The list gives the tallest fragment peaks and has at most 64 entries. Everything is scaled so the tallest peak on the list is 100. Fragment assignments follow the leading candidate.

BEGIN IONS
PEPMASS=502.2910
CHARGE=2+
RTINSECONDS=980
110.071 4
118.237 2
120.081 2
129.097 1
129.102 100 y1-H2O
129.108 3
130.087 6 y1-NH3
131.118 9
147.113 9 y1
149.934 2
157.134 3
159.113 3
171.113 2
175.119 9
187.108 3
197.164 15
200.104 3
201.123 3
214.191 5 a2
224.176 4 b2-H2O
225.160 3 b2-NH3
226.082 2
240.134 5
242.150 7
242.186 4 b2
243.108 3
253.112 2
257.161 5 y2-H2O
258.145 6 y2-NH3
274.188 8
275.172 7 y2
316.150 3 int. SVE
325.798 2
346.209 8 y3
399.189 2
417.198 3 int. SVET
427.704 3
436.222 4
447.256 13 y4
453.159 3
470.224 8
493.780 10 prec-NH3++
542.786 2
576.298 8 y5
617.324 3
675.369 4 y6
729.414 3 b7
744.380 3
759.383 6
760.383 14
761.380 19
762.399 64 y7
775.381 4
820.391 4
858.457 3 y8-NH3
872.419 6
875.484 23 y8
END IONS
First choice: KISVETAQK (confidence 0.99)
Modified residues: none; Cleavages seen: 8 of 8; Cleavage: one end was not made by the enzyme; Order taken from the database: none

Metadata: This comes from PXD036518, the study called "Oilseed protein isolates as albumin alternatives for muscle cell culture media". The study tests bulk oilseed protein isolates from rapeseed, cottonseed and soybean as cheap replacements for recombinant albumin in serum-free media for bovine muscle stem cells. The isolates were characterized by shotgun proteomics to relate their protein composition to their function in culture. The sample: organism: Brassica napus; material: rapeseed protein isolate; extract: alkaline extraction, acid precipitation, soluble at pH 7.2, ultrafiltration 3 kDa. For digestion, trypsin was used. These are HCD spectra acquired on Orbitrap Exploris 480.